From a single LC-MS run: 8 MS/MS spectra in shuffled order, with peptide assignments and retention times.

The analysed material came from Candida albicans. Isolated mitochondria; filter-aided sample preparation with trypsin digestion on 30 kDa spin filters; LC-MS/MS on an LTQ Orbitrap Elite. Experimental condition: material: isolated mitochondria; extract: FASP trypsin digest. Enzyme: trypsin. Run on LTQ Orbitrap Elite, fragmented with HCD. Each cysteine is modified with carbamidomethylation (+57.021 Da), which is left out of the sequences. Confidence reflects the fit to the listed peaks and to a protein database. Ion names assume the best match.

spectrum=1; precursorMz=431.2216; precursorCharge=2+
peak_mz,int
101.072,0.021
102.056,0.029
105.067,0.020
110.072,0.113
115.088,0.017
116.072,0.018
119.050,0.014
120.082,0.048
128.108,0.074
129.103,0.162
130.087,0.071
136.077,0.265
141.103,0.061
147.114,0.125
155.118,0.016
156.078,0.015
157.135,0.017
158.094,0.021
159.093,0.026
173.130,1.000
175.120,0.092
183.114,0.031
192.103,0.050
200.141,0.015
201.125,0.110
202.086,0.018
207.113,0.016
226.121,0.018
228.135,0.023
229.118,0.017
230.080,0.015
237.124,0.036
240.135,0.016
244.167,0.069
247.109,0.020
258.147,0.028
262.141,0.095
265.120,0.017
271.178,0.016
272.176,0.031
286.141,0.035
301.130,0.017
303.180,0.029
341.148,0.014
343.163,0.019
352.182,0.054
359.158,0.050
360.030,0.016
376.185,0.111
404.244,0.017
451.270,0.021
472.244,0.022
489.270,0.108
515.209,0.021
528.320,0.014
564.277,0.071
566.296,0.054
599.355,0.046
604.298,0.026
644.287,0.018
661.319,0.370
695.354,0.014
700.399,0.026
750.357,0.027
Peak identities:
147.114  y1 +K
262.141  y2 +D
376.185  y3 +N
489.270  y4 +I
604.298  y5 +D
661.319  y6 +G
201.125  b2 +SI
258.147  b3 +G
129.103  y1-H2O
130.087  y1-NH3
359.158  y3-NH3
472.244  y4-NH3
644.287  y6-NH3
183.114  b2-H2O
240.135  b3-H2O
173.130  a2
200.141  internal-IN-CO
228.135  internal-IN
229.118  internal-DI
230.080  internal-ND
286.141  internal-IGD
343.163  internal-DIN
Possible sequences:
* SIGDINDK, confident, 99%
Elution time: 28.9 minutes

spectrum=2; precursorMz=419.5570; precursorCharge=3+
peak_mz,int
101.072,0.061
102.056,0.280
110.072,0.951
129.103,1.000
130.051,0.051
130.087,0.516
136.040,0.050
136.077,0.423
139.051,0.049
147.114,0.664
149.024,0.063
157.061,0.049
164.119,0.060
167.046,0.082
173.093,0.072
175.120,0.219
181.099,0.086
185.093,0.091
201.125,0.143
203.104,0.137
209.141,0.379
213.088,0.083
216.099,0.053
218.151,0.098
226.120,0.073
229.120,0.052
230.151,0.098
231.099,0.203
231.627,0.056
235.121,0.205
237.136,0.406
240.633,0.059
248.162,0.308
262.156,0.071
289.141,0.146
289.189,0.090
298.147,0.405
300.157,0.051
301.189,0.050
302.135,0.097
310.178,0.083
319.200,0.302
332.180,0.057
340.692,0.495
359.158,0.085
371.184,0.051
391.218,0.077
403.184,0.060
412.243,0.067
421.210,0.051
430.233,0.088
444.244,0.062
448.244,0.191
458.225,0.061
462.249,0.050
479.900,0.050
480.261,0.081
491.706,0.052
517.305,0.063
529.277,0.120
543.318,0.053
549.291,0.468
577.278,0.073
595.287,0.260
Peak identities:
147.114  y1 +K
248.162  y2 +T
319.200  y3 +A
448.244  y4 +E
549.291  y5 +T
237.136  b2 +HV
480.261  b4 +KD
240.633  b4++
595.287  b5 +D
298.147  b5++
129.103  y1-H2O
130.087  y1-NH3
230.151  y2-H2O
301.189  y3-H2O
430.233  y4-H2O
462.249  b4-H2O
231.627  b4-H2O++
577.278  b5-H2O
289.141  b5-H2O++
209.141  a2
173.093  internal-AT
201.125  internal-DI-CO
203.104  internal-TE-CO
213.088  internal-TE-H2O
229.120  internal-DI
231.099  internal-TE
302.135  internal-TEA
359.158  internal-KDD
403.184  internal-TEAT
458.225  internal-VKDD
102.056  Imm-E
110.072  Imm-H
Possible sequences:
* HVKDDITEATK, confident, 99%
Elution time: 23.2 minutes

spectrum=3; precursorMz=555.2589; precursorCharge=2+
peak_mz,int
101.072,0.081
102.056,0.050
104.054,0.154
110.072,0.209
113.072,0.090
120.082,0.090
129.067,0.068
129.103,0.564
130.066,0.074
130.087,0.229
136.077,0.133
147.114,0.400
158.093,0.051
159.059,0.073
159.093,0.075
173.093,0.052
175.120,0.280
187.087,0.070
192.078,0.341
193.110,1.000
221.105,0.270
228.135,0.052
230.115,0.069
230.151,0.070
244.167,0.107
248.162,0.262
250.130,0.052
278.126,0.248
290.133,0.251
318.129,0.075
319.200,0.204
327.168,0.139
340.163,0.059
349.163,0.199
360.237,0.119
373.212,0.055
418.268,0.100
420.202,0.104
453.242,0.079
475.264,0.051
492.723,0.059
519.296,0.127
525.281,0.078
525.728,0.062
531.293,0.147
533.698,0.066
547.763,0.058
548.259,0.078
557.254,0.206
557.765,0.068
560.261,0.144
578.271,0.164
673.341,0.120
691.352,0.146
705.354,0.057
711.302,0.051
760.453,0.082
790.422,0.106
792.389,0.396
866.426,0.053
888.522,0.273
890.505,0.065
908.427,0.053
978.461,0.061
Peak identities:
175.120  y1 +R
360.237  y3 +GK
475.264  y4 +D
705.354  y6 +TE
792.389  y7 +S
978.461  y8 +W
318.129  b2 +MW
158.093  y1-NH3
290.133  a2
102.056  Imm-E
104.054  Imm-M
159.093  Imm-W
Possible sequences:
* MWSTEDGKR, confident, 99%
Elution time: 25.0 minutes

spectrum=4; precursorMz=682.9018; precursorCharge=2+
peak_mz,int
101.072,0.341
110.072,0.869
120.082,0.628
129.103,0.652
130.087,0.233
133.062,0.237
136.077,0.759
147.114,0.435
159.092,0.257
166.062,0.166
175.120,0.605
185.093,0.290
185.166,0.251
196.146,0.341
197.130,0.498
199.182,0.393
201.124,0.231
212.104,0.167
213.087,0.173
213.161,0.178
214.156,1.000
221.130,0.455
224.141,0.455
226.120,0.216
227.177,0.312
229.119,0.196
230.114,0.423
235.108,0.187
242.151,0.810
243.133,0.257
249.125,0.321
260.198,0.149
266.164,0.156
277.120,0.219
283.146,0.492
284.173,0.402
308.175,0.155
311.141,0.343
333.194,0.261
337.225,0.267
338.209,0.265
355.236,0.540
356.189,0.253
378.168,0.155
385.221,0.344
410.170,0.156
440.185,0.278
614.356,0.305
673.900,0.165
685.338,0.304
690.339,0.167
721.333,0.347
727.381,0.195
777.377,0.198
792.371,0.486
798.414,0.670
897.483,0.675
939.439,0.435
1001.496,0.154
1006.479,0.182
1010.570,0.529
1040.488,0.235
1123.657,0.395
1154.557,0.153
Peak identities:
147.114  y1 +K
284.173  y2 +H
385.221  y3 +T
727.381  y6 +NDI
798.414  y7 +A
897.483  y8 +V
1010.570  y9 +I
1123.657  y10 +I
242.151  b2 +QL
355.236  b3 +I
129.103  y1-H2O
130.087  y1-NH3
266.164  y2-H2O
224.141  b2-H2O
337.225  b3-H2O
338.209  b3-NH3
101.072  a1
214.156  a2
673.900  p-H2O++
110.072  Imm-H
Possible sequences:
* QLIIVANDITHK, confident, 99%
Elution time: 66.9 minutes

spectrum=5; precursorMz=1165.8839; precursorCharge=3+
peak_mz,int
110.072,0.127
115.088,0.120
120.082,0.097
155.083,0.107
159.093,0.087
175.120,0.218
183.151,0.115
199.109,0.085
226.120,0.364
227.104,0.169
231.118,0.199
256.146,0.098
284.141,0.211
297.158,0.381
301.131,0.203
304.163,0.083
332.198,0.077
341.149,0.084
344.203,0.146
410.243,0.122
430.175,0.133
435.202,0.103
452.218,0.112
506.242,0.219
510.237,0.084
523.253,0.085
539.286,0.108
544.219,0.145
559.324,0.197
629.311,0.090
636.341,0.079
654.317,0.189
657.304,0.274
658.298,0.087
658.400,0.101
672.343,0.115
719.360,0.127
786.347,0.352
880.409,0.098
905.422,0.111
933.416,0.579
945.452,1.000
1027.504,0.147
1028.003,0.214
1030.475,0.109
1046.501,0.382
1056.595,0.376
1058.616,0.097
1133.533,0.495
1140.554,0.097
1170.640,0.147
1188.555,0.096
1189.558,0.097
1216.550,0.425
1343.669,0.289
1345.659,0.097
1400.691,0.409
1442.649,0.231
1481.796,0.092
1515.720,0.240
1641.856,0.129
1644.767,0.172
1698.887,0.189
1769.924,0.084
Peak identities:
175.120  y1 +R
304.163  y2 +E
435.202  y3 +M
506.242  y4 +A
719.360  y6 +NV
945.452  y8 +PE
1046.501  y9 +T
1133.533  y10 +S
1343.669  y12 +PL
672.343  y12++
1400.691  y13 +G
1515.720  y14 +D
1644.767  y15 +E
1027.504  y19++
1140.554  y21++ +PE
301.131  b2 +YH
430.175  b3 +E
544.219  b4 +N
657.304  b5 +I
786.347  b6 +E
933.416  b7 +F
1030.475  b8 +P
1216.550  b9 +W
1442.649  b11 +PE
629.311  a5
905.422  a7
1188.555  a9
155.083  internal-GP
199.109  internal-TP
226.120  internal-PQ
227.104  internal-PE
256.146  internal-PW-CO
284.141  internal-PW
297.158  internal-PQA
341.149  internal-PEN
410.243  internal-PQAL
452.218  internal-PEPQ
510.237  internal-PWPE
523.253  internal-PEPQA
539.286  internal-PQALE
636.341  internal-PEPQAL
654.317  internal-PQALED
110.072  Imm-H
120.082  Imm-F
159.093  Imm-W
1028.003  y19++ isotope
1189.558  a9 isotope
Possible sequences:
* YHENIEFPWPEPQALEDGPLSTPENVAMER, confident, 99%
Elution time: 146.3 minutes

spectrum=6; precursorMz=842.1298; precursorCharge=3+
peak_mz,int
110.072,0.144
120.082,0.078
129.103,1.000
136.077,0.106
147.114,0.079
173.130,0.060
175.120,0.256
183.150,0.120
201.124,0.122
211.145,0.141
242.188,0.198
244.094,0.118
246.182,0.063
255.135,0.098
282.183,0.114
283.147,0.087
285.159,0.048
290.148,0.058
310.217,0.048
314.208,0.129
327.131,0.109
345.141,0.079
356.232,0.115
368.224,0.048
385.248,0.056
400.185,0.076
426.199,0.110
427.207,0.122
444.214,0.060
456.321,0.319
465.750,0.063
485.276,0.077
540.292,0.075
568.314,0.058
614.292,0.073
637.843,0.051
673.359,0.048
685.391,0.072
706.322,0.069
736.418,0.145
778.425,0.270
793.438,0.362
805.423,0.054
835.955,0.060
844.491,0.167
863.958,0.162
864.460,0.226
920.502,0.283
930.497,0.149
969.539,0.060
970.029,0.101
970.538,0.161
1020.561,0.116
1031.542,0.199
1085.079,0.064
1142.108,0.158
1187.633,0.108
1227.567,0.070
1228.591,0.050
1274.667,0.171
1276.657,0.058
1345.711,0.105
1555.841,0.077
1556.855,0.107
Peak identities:
175.120  y1 +R
290.148  y2 +D
427.207  y3 +H
540.292  y4 +I
736.418  y6 +PV
793.438  y7 +G
930.497  y8 +H
465.750  y8++
1031.542  y9 +T
1187.633  y11 +GV
1274.667  y12 +S
637.843  y12++
1345.711  y13 +A
673.359  y13++
1555.841  y15 +PL
778.425  y15++
863.958  y17++ +GN
920.502  y18++ +L
970.029  y19++ +V
1020.561  y20++ +T
1085.079  y21++ +E
1142.108  y22++ +N
242.188  b2 +LK
356.232  b3 +N
485.276  b4 +E
685.391  b6 +TV
969.539  b9 +LGN
568.314  b5-H2O
173.130  internal-TV-CO
183.150  internal-PL-CO
201.124  internal-TV
211.145  internal-PL
244.094  internal-NE
282.183  internal-PLA
285.159  internal-LGN
310.217  internal-PVI
314.208  internal-TVL
327.131  internal-NET-H2O
345.141  internal-NET
444.214  internal-NETV
110.072  Imm-H
864.460  y17++ isotope
970.538  y19++ isotope
1556.855  y15 isotope
Possible sequences:
* LKNETVLGNPLASGVTHGPVIHDR, confident, 99%
Elution time: 71.3 minutes

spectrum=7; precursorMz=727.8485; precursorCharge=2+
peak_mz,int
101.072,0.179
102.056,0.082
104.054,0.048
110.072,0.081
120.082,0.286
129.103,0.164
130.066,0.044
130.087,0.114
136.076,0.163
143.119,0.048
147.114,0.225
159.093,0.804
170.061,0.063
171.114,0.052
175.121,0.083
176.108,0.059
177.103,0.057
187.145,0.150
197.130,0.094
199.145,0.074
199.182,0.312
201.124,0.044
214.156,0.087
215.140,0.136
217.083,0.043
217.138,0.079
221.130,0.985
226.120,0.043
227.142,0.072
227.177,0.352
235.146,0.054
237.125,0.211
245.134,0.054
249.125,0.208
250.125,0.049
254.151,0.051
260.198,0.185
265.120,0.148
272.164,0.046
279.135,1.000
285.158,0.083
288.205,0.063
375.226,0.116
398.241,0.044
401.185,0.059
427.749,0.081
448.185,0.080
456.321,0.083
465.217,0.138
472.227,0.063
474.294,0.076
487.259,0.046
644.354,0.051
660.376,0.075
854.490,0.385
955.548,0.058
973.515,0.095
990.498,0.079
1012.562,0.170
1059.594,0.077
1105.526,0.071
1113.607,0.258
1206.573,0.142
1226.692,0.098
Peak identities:
147.114  y1 +K
260.198  y2 +L
375.226  y3 +D
474.294  y4 +V
660.376  y5 +W
990.498  y8 +SNE
1105.526  y9 +D
1206.573  y10 +T
249.125  b2 +TF
129.103  y1-H2O
130.087  y1-NH3
221.130  a2
401.185  internal-WVD
102.056  Imm-E
120.082  Imm-F
159.093  Imm-W
Possible sequences:
* TFTDSNEWVDLK, confident, 99%
Probable co-eluting peptide: LLITGTPLQNNLR, 2+, precursor 726.93. Ions: y1 175.121, b2 227.177, y2 288.205, y5 644.354, y7 854.490, y9 1012.562, y10 1113.607, y11 1226.692
Elution time: 95.3 minutes

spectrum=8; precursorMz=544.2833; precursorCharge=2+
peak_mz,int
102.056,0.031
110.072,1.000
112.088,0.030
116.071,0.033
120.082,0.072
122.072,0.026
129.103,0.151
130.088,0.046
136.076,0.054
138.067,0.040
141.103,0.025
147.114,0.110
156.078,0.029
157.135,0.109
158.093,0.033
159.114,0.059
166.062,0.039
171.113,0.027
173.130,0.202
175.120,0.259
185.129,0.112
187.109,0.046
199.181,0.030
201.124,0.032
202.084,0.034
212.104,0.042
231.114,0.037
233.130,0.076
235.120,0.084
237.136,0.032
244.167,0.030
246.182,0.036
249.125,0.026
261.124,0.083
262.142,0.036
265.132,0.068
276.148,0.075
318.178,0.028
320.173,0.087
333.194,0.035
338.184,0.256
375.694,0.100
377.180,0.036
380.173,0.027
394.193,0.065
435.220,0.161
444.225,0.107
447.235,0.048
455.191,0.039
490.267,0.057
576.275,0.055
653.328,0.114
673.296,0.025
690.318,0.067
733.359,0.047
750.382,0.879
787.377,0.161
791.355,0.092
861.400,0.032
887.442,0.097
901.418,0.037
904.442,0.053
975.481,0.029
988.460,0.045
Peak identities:
175.120  y1 +R
377.180  y3 +SD
490.267  y4 +L
653.328  y5 +Y
750.382  y6 +P
375.694  y6++
887.442  y7 +H
444.225  y7++
201.124  b2 +TV
338.184  b3 +H
158.093  y1-NH3
733.359  y6-NH3
435.220  y7-H2O++
320.173  b3-H2O
173.130  a2
233.130  internal-PY-CO
235.120  internal-HP
237.136  internal-VH
261.124  internal-PY
110.072  Imm-H
112.088  Imm-R-NH3
136.076  Imm-Y
Possible sequences:
* TVHPYLSDR, confident, 99%
Probable co-eluting peptide: VSNPNENWK, 2+, precursor 544.26. Ions: y1 147.114, b2 187.109, y2 333.194, y3 447.235, y6 787.377, y7 901.418, y8 988.460
Elution time: 29.9 minutes